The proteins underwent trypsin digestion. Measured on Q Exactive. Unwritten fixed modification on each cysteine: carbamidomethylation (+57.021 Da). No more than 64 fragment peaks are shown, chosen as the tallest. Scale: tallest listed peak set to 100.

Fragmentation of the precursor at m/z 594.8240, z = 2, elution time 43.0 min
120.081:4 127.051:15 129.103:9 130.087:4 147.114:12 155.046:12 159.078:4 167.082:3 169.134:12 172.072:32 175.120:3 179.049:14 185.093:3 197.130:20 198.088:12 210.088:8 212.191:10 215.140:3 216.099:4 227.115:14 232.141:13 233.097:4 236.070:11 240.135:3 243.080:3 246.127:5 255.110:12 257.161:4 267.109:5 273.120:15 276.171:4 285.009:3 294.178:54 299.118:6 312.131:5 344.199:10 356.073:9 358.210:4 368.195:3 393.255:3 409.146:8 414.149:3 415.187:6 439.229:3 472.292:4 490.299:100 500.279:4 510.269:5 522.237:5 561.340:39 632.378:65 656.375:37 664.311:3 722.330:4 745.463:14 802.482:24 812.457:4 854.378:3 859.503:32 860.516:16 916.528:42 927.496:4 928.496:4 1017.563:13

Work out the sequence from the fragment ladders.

Neutral mass 1187.633 Da (precursor m/z 594.8240, 2+).

Take water plus a proton (19.018) as the start and read the y series from the C-terminus:
y1 147.114: +128.096 = K
y2 294.178: +147.064 = F
y3 393.255: +99.077 = V
y4 490.299: +97.044 = P
y5 561.340: +71.041 = A
y6 632.378: +71.038 = A
y7 745.463: +113.085 = L/I
y8 802.482: +57.019 = G
y9 859.503: +57.021 = G
y10 916.528: +57.025 = G
y11 1017.563: +101.035 = T
Gap from the last y ion to MH+: 171.08 = tentatively G + N, order unknown

Reading from the N-terminal end, the b series starts at a proton (1.007):
b2 172.072: +171.065 = tentatively G + N, order unknown
b3 273.120: +101.048 = T

The steps fix [171.065]TGGGLAAPVFK, where a mass stands for residues that they leave open. L stands for leucine or isoleucine, which have the same mass.

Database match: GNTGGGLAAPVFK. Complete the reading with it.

171.065 = GN (calculated 171.064)
Total: 1187.630 Da calculated, 1187.633 Da from the precursor.

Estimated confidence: 99%
Ion assignments:
147.114	y1
294.178	y2
393.255	y3
490.299	y4
561.340	y5
632.378	y6
745.463	y7
802.482	y8
859.503	y9
916.528	y10
1017.563	y11
172.072	b2
273.120	b3
129.103	y1-18
130.087	y1-17
276.171	y2-18
472.292	y4-18
500.279	y11-18(2+)
155.046	b2-17
255.110	b3-18
312.131	b4-18
159.078	int(TG)
169.134	int(PV-28)
197.130	int(PV)
198.088	int(NT-18)
216.099	int(NT)
240.135	int(AAP)
344.199	int(PVF)
120.081	imm F